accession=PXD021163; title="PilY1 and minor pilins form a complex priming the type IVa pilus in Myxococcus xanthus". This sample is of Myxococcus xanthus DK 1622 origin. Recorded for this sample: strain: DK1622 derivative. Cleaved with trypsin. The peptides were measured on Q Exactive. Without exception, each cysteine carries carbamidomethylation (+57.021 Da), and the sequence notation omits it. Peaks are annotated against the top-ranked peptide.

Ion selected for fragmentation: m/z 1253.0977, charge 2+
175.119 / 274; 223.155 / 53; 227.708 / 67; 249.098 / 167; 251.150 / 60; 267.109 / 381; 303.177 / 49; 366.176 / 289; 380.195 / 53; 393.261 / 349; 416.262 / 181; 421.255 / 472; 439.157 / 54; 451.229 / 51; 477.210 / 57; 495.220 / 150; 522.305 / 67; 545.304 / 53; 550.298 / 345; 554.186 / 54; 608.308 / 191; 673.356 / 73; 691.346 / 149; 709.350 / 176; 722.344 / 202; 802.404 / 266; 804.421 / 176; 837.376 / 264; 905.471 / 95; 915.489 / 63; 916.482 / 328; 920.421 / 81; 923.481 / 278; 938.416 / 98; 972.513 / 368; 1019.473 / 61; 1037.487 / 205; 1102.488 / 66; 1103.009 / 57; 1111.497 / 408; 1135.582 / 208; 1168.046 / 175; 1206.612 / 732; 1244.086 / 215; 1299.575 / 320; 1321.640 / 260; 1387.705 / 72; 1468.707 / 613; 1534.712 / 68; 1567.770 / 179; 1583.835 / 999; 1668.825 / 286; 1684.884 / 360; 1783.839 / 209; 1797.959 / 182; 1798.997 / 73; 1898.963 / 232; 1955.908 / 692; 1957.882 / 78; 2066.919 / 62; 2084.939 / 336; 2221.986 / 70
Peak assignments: y1 at 175.119 | y2 at 303.177 | y3 at 416.262 | y4 at 545.304 | y5 at 673.356 | y6 at 802.404 | y7 at 915.489 | y8 at 972.513 | y9 at 1135.582 | y10 at 1206.612 | y11 at 1321.640 | y12 at 1468.707 | y13 at 1567.770 | y14 at 1668.825 | y15 at 1783.839 | y17 at 1955.908 | y18 at 2084.939 | y19 at 2221.986 | y19^2 at 1111.497 | y20^2 at 1168.046 | b4 at 421.255 | b5 at 550.298 | b7 at 722.344 | b8 at 837.376 | b9 at 938.416 | b10 at 1037.487 | b12 at 1299.575 | y18-18 at 2066.919 | y19-18^2 at 1102.488 | b9-18 at 920.421 | b10-18 at 1019.473 | a4 at 393.261 | a5 at 522.305 | p-18^2 at 1244.086 | internal LH-28 at 223.155 | internal LH at 251.150 | internal LHE at 380.195 | internal HEGD at 439.157 | internal ALHE at 451.229
Suggested sequence: VALHEGDDTVFDAYGIEQELQR, 99%
PTMs: none
Matched intensity: 65%
Cleavages seen: 19 of 21
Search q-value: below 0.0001
Source protein: Ribonuclease, Rne/Rng family (MXAN_5640, Q1D0P4)
Organism: Myxococcus xanthus
Measured neutral mass: 2504.181 Da
Another precursor seems to contribute: EHVELTLTPVGSLVDGSAGTPVTAR, 2+, precursor 1253.66. Ions: b2 at 267.109 | b3 at 366.176 | b4 at 495.220 | b6 at 709.350 | y10 at 916.482 | b8 at 923.481 | y17 at 1583.835 | y18 at 1684.884 | y19 at 1797.959